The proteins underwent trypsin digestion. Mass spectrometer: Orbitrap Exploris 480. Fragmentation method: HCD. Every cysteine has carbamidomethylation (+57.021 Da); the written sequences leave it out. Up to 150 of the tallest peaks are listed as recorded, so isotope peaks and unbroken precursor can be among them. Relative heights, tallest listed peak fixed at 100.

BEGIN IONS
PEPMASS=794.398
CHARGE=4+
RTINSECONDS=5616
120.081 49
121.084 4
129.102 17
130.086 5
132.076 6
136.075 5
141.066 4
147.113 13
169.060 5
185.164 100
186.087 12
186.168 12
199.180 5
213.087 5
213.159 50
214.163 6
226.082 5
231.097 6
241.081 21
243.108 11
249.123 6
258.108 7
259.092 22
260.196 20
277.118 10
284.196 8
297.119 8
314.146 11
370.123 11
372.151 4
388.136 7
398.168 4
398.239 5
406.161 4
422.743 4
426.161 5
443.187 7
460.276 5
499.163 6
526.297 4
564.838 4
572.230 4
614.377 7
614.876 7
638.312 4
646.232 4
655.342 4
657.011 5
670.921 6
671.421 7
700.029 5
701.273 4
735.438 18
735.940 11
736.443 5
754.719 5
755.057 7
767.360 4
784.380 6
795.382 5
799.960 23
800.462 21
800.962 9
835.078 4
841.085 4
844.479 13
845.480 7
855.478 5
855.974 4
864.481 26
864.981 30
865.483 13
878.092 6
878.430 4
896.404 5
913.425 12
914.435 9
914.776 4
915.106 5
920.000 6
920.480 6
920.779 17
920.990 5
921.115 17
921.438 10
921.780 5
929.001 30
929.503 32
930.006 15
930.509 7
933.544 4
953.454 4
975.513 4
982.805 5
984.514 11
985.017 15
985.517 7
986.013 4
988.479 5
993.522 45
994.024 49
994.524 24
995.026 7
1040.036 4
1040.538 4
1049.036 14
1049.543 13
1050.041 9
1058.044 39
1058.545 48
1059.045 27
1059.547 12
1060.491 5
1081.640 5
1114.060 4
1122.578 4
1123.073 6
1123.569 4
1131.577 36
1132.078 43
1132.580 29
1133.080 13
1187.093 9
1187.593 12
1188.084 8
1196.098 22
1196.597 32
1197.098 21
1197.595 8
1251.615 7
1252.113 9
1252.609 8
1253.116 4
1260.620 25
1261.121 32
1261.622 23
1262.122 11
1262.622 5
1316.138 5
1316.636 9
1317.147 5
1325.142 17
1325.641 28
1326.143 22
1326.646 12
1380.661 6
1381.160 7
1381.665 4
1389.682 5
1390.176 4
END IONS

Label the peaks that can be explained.
* 147.11 = y1 +K
* 260.20 = y2 +L
* 460.28 = y4 +AE
* 844.48 = y8
* 422.74 = y8^2
* 564.84 = y10^2 +RK
* 614.38 = y11^2 +V
* 670.92 = y12^2 +I
* 735.44 = y13^2 +E
* 799.96 = y14^2 +E
* 864.48 = y15^2 +E
* 929.00 = y16^2 +E
* 993.52 = y17^2 +E
* 1058.04 = y18^2 +E
* 1131.58 = y19^2 +F
* 754.72 = y19^3
* 1196.10 = y20^2 +E
* 1260.62 = y21^2 +E
* 1325.14 = y22^2 +E
* 213.16 = b2 +LV
* 284.20 = b3 +A
* 398.24 = b4 +N
* 526.30 = b5 +Q
* 655.34 = b6 +E
* 784.38 = b7 +E
* 913.43 = b8 +E
* 1060.49 = b9 +F
* 129.10 = y1-H2O
* 130.09 = y1-NH3
* 855.48 = y15-H2O^2
* 920.00 = y16-H2O^2
* 920.48 = y16-NH3^2
* 984.51 = y17-H2O^2
* 985.02 = y17-NH3^2
* 1049.04 = y18-H2O^2
* 1122.58 = y19-H2O^2
* 1123.07 = y19-NH3^2
* 1187.09 = y20-H2O^2
* 1251.62 = y21-H2O^2
* 1316.14 = y22-H2O^2
* 1316.64 = y22-NH3^2
* 1380.66 = y23-NH3^2
* 638.31 = b6-NH3
* 767.36 = b7-NH3
* 896.40 = b8-NH3
* 185.16 = a2
* 186.09 = internal-AN
* 231.10 = internal-EE-CO
* 241.08 = internal-EE-H2O
* 243.11 = internal-NQ
* 249.12 = internal-EF-CO
* 258.11 = internal-QE
* 259.09 = internal-EE
* 277.12 = internal-EF
* 314.15 = internal-ANQ
* 370.12 = internal-EEE-H2O
* 372.15 = internal-NQE
* 388.14 = internal-EEE
* 406.16 = internal-EEF
* 443.19 = internal-ANQE
* 120.08 = imm(F)
* 121.08 = imm(F) iso1
* 186.17 = a2 iso1
* 214.16 = b2 iso1
* 614.88 = y11^2 iso1
* 671.42 = y12^2 iso1
* 735.94 = y13^2 iso1
* 736.44 = y13^2 iso2
* 755.06 = y19^3 iso1
* 800.46 = y14^2 iso1
* 800.96 = y14^2 iso2
* 845.48 = y8 iso1
* 855.97 = y15-H2O^2 iso1
* 864.98 = y15^2 iso1
* 865.48 = y15^2 iso2
* 914.44 = b8 iso1
* 929.50 = y16^2 iso1
* 930.01 = y16^2 iso2
* 930.51 = y16^2 iso3
* 985.52 = y17-NH3^2 iso1
* 986.01 = y17-NH3^2 iso2
* 994.02 = y17^2 iso1
* 994.52 = y17^2 iso2
* 995.03 = y17^2 iso3
* 1049.54 = y18-H2O^2 iso1
* 1050.04 = y18-H2O^2 iso2
* 1058.55 = y18^2 iso1
* 1059.05 = y18^2 iso2
* 1059.55 = y18^2 iso3
* 1123.57 = y19-NH3^2 iso1
* 1132.08 = y19^2 iso1
* 1132.58 = y19^2 iso2
* 1133.08 = y19^2 iso3
* 1187.59 = y20-H2O^2 iso1
* 1196.60 = y20^2 iso1
* 1197.10 = y20^2 iso2
* 1197.60 = y20^2 iso3
* 1252.11 = y21-H2O^2 iso1
* 1252.61 = y21-H2O^2 iso2
* 1253.12 = y21-H2O^2 iso3
* 1261.12 = y21^2 iso1
* 1261.62 = y21^2 iso2
* 1262.12 = y21^2 iso3
* 1317.15 = y22-NH3^2 iso1
* 1325.64 = y22^2 iso1
* 1326.14 = y22^2 iso2
* 1326.65 = y22^2 iso3
* 1381.16 = y23-NH3^2 iso1
* 1381.67 = y23-NH3^2 iso2

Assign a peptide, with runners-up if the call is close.
* LVANQEEEFEEEEEEIVRKPSSLAELK (prob. 99%)

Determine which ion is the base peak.
m/z 185.164 corresponds to a2, i.e. the first 2 residues (LV), charge 1+, minus CO.

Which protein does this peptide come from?
WD repeat-containing protein 7 isoform X1 (LOC113504196, A0A7E5WN36), residues 1071 to 1097.